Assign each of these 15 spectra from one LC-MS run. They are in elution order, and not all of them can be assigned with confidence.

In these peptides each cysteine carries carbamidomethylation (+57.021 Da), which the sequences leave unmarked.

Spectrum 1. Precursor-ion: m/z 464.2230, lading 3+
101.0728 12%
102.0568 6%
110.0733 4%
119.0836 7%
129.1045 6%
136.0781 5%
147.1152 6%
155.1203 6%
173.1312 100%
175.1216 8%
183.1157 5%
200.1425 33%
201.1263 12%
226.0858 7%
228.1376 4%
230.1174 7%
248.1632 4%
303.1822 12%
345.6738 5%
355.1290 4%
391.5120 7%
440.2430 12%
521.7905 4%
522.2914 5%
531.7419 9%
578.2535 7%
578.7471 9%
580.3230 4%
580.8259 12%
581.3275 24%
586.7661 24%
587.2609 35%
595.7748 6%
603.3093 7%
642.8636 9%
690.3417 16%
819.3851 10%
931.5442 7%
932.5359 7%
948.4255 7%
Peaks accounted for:
| m/z | ion |
|---|---|
| 175.1216 | y1 |
| 303.1822 | y2 |
| 440.2430 | y3 |
| 603.3093 | y4 |
| 690.3417 | y5 |
| 345.6738 | y5++ |
| 819.3851 | y6 |
| 948.4255 | y7 |
| 531.7419 | y8++ |
| 595.7748 | y9++ |
| 201.1263 | b2 |
| 586.7661 | y9-H2O++ |
| 587.2609 | y9-NH3++ |
| 183.1157 | b2-H2O |
| 173.1312 | a2 |
| 101.0728 | imm Q |
| 102.0568 | imm E |
| 110.0733 | imm H |
| 136.0781 | imm Y |
Likeliest peptide: SLQNEESYHQR 0.99

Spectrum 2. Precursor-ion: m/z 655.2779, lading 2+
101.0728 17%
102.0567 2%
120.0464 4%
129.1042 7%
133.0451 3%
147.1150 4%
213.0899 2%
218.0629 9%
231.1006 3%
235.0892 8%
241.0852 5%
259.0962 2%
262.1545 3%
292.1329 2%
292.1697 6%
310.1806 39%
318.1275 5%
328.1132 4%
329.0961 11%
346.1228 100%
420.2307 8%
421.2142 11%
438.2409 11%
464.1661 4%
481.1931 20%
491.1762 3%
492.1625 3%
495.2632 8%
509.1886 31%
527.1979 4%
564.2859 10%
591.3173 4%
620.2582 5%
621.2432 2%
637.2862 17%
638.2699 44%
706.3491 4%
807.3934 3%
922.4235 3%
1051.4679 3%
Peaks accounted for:
| m/z | ion |
|---|---|
| 262.1545 | y2 |
| 591.3173 | y5 |
| 706.3491 | y6 |
| 807.3934 | y7 |
| 922.4235 | y8 |
| 1051.4679 | y9 |
| 259.0962 | b2 |
| 241.0852 | b2-H2O |
| 102.0567 | a1 |
| 231.1006 | a2 |
Likeliest peptide: EEEDTDSEISR 0.90

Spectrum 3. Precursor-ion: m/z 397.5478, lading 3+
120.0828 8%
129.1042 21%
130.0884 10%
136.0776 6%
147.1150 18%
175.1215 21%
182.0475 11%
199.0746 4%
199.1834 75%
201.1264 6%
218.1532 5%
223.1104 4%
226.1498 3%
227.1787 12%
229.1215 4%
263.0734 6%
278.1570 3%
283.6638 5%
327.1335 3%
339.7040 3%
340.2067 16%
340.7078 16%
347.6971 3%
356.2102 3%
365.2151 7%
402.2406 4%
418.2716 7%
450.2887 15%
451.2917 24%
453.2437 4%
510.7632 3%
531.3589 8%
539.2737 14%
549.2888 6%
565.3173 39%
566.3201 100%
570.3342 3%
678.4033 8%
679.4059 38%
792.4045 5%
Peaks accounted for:
| m/z | ion |
|---|---|
| 147.1150 | y1 |
| 278.1570 | y2 |
| 792.4045 | y7 |
| 453.2437 | y8++ |
| 510.7632 | y9++ |
| 539.2737 | y10++ |
| 129.1042 | y1-H2O |
| 130.0884 | y1-NH3 |
Likeliest peptide: LGDIDKEAAMK 0.90

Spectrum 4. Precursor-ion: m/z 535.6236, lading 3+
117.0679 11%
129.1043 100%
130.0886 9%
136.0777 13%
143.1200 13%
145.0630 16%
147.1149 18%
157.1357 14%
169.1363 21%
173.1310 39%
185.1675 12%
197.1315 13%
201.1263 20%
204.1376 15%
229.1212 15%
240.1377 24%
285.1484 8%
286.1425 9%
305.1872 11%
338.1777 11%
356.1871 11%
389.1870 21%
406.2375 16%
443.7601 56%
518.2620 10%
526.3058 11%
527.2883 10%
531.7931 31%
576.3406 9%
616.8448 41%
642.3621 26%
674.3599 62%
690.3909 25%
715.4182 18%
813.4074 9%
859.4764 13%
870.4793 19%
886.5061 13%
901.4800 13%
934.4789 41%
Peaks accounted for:
| m/z | ion |
|---|---|
| 147.1149 | y1 |
| 204.1376 | y2 |
| 305.1872 | y3 |
| 406.2375 | y4 |
| 576.3406 | y6 |
| 934.4789 | y9 |
| 531.7931 | y10++ |
| 616.8448 | y12++ |
| 674.3599 | y13++ |
| 145.0630 | b2 |
| 129.1043 | y1-H2O |
| 130.0886 | y1-NH3 |
| 870.4793 | y9-CH4SO |
| 642.3621 | y13-CH4SO++ |
| 240.1377 | b3-H2O |
| 117.0679 | a2 |
| 286.1425 | internal LDG |
Likeliest peptide: GSLDGIKPNM[+15.9949]AVTTGK 0.99

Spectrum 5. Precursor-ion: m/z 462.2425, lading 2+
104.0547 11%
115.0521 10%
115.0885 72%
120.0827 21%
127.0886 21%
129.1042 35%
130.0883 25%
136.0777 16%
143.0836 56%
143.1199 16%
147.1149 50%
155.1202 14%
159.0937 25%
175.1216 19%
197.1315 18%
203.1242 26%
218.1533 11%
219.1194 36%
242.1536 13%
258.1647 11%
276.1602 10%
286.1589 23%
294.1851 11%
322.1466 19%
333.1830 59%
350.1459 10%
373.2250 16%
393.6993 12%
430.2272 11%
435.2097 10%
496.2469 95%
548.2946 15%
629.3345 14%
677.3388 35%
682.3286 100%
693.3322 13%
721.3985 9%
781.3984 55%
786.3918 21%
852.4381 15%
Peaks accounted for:
| m/z | ion |
|---|---|
| 147.1149 | y1 |
| 276.1602 | y2 |
| 333.1830 | y3 |
| 496.2469 | y4 |
| 682.3286 | y5 |
| 781.3984 | y6 |
| 852.4381 | y7 |
| 143.0836 | b2 |
| 242.1536 | b3 |
| 129.1042 | y1-H2O |
| 130.0883 | y1-NH3 |
| 115.0885 | a2 |
| 258.1647 | internal VW-CO |
| 286.1589 | internal VW |
| 136.0777 | imm Y |
| 159.0937 | imm W |
Likeliest peptide: AAVWYGEK 0.99

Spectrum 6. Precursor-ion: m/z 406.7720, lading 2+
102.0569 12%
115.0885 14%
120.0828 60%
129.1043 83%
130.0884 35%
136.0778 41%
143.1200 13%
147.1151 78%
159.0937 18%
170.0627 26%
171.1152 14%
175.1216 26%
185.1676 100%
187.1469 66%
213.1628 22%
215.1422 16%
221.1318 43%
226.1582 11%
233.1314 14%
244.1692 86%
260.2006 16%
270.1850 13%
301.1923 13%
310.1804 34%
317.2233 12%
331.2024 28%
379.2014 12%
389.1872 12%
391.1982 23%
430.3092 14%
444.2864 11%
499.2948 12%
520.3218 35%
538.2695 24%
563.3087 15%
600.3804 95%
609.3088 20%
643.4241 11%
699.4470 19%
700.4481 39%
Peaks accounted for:
| m/z | ion |
|---|---|
| 147.1151 | y1 |
| 244.1692 | y2 |
| 331.2024 | y3 |
| 444.2864 | y4 |
| 600.3804 | y6 |
| 699.4470 | y7 |
| 213.1628 | b2 |
| 270.1850 | b3 |
| 129.1043 | y1-H2O |
| 130.0884 | y1-NH3 |
| 226.1582 | y2-H2O |
| 185.1676 | a2 |
Likeliest peptide: LVGVISPK 0.99

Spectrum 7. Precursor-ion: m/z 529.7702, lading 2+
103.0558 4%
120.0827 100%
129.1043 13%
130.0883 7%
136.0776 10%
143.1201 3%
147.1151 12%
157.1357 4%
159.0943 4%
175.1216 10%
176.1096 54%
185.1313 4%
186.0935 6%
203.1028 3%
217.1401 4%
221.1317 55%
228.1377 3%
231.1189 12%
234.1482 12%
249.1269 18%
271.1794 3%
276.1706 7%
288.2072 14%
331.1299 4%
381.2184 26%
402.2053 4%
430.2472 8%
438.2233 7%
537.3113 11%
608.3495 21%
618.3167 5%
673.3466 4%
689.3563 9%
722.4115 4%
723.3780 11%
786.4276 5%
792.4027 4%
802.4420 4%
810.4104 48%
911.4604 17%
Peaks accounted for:
| m/z | ion |
|---|---|
| 147.1151 | y1 |
| 234.1482 | y2 |
| 381.2184 | y3 |
| 537.3113 | y5 |
| 608.3495 | y6 |
| 723.3780 | y7 |
| 810.4104 | y8 |
| 911.4604 | y9 |
| 249.1269 | b2 |
| 129.1043 | y1-H2O |
| 130.0883 | y1-NH3 |
| 792.4027 | y8-H2O |
| 231.1189 | b2-H2O |
| 221.1317 | a2 |
| 228.1377 | internal AGV |
| 331.1299 | internal SDAG |
| 120.0827 | imm F |
Likeliest peptide: FTSDAGVFSK 0.99

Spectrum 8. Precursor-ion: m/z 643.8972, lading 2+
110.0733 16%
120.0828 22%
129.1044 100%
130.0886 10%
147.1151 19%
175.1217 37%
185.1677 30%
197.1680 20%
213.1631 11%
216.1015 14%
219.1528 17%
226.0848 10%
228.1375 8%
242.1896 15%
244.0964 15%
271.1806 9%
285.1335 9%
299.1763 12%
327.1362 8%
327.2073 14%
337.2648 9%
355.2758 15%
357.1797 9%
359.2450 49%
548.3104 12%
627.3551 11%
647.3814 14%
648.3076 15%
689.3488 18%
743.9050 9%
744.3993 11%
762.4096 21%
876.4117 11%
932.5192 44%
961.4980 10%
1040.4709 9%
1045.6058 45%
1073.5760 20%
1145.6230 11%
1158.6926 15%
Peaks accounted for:
| m/z | ion |
|---|---|
| 147.1151 | y1 |
| 548.3104 | y6 |
| 647.3814 | y7 |
| 762.4096 | y8 |
| 932.5192 | y10 |
| 1045.6058 | y11 |
| 1158.6926 | y12 |
| 242.1896 | b2 |
| 355.2758 | b3 |
| 129.1044 | y1-H2O |
| 130.0886 | y1-NH3 |
| 744.3993 | y8-H2O |
| 337.2648 | b3-H2O |
| 216.1015 | internal GGT |
Likeliest peptide: KLIGIDVGGTSVK 0.99

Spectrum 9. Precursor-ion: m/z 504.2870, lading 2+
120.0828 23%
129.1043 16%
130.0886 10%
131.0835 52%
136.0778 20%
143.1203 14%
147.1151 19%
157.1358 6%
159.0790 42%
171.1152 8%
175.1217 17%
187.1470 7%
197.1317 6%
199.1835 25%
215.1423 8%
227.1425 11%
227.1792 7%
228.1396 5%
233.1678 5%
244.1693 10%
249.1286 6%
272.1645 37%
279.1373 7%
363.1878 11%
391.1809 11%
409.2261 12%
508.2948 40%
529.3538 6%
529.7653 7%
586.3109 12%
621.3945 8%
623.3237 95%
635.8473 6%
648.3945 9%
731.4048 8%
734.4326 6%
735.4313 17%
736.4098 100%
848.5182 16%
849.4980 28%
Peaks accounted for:
| m/z | ion |
|---|---|
| 175.1217 | y1 |
| 409.2261 | y3 |
| 508.2948 | y4 |
| 623.3237 | y5 |
| 736.4098 | y6 |
| 849.4980 | y7 |
| 159.0790 | b2 |
| 272.1645 | b3 |
| 131.0835 | a2 |
| 244.1693 | a3 |
| 199.1835 | internal II-CO |
| 227.1792 | internal II |
| 136.0778 | imm Y |
Likeliest peptide: SAIIDVYAR 0.99

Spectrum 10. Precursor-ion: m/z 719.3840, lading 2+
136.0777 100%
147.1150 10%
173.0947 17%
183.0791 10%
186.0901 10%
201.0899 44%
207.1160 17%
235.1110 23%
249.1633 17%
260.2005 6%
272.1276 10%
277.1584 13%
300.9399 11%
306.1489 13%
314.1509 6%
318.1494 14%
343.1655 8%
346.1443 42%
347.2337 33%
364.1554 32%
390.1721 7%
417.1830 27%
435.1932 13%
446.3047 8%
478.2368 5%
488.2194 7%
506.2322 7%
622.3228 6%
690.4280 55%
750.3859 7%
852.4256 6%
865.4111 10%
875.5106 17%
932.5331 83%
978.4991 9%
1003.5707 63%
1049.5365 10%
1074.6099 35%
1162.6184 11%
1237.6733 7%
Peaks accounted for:
| m/z | ion |
|---|---|
| 147.1150 | y1 |
| 260.2005 | y2 |
| 347.2337 | y3 |
| 446.3047 | y4 |
| 690.4280 | y6 |
| 875.5106 | y8 |
| 932.5331 | y9 |
| 1003.5707 | y10 |
| 1074.6099 | y11 |
| 1237.6733 | y12 |
| 201.0899 | b2 |
| 364.1554 | b3 |
| 435.1932 | b4 |
| 506.2322 | b5 |
| 183.0791 | b2-H2O |
| 346.1443 | b3-H2O |
| 417.1830 | b4-H2O |
| 488.2194 | b5-H2O |
| 173.0947 | a2 |
| 478.2368 | a5 |
| 186.0901 | internal GQ |
| 207.1160 | internal AY-CO |
| 235.1110 | internal AY |
| 306.1489 | internal AYA |
| 314.1509 | internal AGGQ |
| 136.0777 | imm Y |
Likeliest peptide: EAYAAGGQPFVSLK 0.99

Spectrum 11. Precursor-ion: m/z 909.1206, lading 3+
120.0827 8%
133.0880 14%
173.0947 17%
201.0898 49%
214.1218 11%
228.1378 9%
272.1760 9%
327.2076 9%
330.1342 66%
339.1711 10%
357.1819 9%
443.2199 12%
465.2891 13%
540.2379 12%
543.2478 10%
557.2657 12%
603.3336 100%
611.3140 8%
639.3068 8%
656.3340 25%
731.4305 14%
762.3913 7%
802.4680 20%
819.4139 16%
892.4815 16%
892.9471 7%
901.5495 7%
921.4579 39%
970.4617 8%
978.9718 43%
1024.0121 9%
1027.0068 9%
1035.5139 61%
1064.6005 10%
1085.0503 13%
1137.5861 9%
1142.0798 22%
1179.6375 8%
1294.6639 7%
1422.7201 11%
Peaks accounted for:
| m/z | ion |
|---|---|
| 272.1760 | y2 |
| 603.3336 | y5 |
| 731.4305 | y6 |
| 802.4680 | y7 |
| 1064.6005 | y9 |
| 1179.6375 | y10 |
| 1294.6639 | y11 |
| 1422.7201 | y13 |
| 762.3913 | y14++ |
| 819.4139 | y15++ |
| 892.9471 | y16++ |
| 921.4579 | y17++ |
| 978.9718 | y18++ |
| 1035.5139 | y19++ |
| 1085.0503 | y20++ |
| 1142.0798 | y21++ |
| 201.0898 | b2 |
| 330.1342 | b3 |
| 443.2199 | b4 |
| 557.2657 | b5 |
| 656.3340 | b6 |
| 970.4617 | y18-NH3++ |
| 1027.0068 | y19-NH3++ |
| 540.2379 | b5-NH3 |
| 639.3068 | b6-NH3 |
| 173.0947 | a2 |
| 214.1218 | internal NV |
| 228.1378 | internal IN |
| 327.2076 | internal INV |
| 339.1711 | internal EIN-H2O |
| 357.1819 | internal EIN |
| 120.0827 | imm F |
Likeliest peptide: AEEINVIDGFNTGADDYVAKPFSPR 0.99

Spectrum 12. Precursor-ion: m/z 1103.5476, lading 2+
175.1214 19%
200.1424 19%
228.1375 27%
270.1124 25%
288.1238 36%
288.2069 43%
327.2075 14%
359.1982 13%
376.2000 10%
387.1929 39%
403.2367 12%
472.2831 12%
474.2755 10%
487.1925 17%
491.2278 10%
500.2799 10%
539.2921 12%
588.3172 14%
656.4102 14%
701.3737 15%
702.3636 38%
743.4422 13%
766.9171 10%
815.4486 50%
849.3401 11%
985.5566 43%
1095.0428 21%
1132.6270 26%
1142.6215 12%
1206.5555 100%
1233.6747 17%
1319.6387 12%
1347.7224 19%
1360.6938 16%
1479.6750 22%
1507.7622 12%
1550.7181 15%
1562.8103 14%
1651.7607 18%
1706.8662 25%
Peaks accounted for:
| m/z | ion |
|---|---|
| 656.4102 | y6 |
| 743.4422 | y7 |
| 1142.6215 | y11 |
| 487.1925 | b4 |
Likeliest peptide: [-17.0265]-QLDM[+15.9949]PVFSM[+15.9949]GDQVSPVEIAK 0.60

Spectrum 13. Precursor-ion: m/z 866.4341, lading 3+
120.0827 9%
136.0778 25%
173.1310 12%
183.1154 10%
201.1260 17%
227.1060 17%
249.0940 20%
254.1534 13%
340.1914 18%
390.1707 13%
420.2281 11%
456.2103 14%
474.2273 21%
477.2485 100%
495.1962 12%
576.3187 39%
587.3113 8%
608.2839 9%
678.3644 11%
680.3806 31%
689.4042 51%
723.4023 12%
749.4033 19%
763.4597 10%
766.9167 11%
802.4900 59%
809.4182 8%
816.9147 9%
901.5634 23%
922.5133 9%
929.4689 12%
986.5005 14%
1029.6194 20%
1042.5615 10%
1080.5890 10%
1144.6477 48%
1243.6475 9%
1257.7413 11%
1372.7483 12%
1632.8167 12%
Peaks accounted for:
| m/z | ion |
|---|---|
| 680.3806 | y6 |
| 809.4182 | y7 |
| 922.5133 | y8 |
| 1080.5890 | y10 |
| 1243.6475 | y11 |
| 1632.8167 | y14 |
| 816.9147 | y14++ |
| 986.5005 | y17++ |
| 249.0940 | b2 |
| 201.1260 | y2-NH3 |
| 929.4689 | y16-NH3++ |
| 495.1962 | b4-H2O |
| 608.2839 | b5-H2O |
| 340.1914 | internal LPE |
| 390.1707 | internal PYE |
| 136.0778 | imm Y |
Likeliest peptide: M[+15.9949]TYTLPELPYEYSALEPHIDAK 0.90
Probable co-eluting peptide: LSASDIDQVILVGGSTR [z=2] - y4 420.2281, b5 474.2273, y5 477.2485, y6 576.3187, b6 587.3113, y7 689.4042, y8 802.4900, y9 901.5634, y10 1029.6194, b10 1042.5615, y11 1144.6477, y12 1257.7413

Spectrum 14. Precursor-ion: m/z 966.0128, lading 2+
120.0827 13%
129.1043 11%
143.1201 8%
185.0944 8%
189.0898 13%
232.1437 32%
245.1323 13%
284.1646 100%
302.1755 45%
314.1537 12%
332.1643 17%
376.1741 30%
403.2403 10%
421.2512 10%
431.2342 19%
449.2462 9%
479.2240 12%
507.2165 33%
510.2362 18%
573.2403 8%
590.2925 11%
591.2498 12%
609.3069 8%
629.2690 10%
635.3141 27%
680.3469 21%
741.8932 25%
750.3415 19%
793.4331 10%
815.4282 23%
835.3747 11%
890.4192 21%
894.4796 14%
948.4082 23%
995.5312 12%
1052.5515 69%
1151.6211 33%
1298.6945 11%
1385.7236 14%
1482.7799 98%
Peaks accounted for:
| m/z | ion |
|---|---|
| 232.1437 | y2 |
| 510.2362 | y4 |
| 609.3069 | y5 |
| 680.3469 | y6 |
| 793.4331 | y7 |
| 894.4796 | y8 |
| 995.5312 | y9 |
| 1052.5515 | y10 |
| 1151.6211 | y11 |
| 1298.6945 | y12 |
| 1385.7236 | y13 |
| 1482.7799 | y14 |
| 741.8932 | y14++ |
| 815.4282 | y15++ |
| 189.0898 | b2 |
| 302.1755 | b3 |
| 449.2462 | b4 |
| 284.1646 | b3-H2O |
| 431.2342 | b4-H2O |
| 421.2512 | a4 |
| 185.0944 | internal PS |
| 245.1323 | internal FP |
| 314.1537 | internal FPS-H2O |
| 332.1643 | internal FPS |
| 120.0827 | imm F |
Likeliest peptide: STIFPSFVGTTIAVYDGR 0.99

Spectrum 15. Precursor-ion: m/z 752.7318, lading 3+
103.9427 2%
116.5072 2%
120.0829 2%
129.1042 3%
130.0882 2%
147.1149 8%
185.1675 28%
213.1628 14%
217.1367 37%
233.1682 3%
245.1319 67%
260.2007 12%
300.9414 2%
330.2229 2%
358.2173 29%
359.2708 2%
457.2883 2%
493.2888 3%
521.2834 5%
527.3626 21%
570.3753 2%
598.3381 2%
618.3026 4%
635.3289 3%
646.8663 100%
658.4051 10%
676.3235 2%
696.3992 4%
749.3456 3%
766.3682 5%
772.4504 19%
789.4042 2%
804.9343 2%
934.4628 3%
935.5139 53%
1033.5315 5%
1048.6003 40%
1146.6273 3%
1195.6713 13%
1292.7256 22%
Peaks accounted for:
| m/z | ion |
|---|---|
| 147.1149 | y1 |
| 570.3753 | y5 |
| 1146.6273 | y11 |
| 804.9343 | y15++ |
| 130.0882 | y1-NH3 |
| 120.0829 | imm F |
Likeliest peptide: GFIIGCPMAYAMGIGFAPVRK 0.60; alternatively EKSTELSMMDGYTQKPAVIK 0.05
The fragments do not clearly separate these candidates.

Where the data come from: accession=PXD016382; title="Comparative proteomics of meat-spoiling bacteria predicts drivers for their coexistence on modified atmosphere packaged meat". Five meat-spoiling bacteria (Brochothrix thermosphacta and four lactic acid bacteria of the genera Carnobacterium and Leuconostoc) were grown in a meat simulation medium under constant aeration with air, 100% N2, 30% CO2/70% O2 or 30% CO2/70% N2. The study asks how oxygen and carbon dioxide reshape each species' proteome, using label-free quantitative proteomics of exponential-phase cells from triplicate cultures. Recorded for this sample: material: bacterial cells; medium: meat simulation medium; time: exponential growth phase. Proteolysis: trypsin. Note that the data were acquired on Q Exactive HF-X with HCD fragmentation.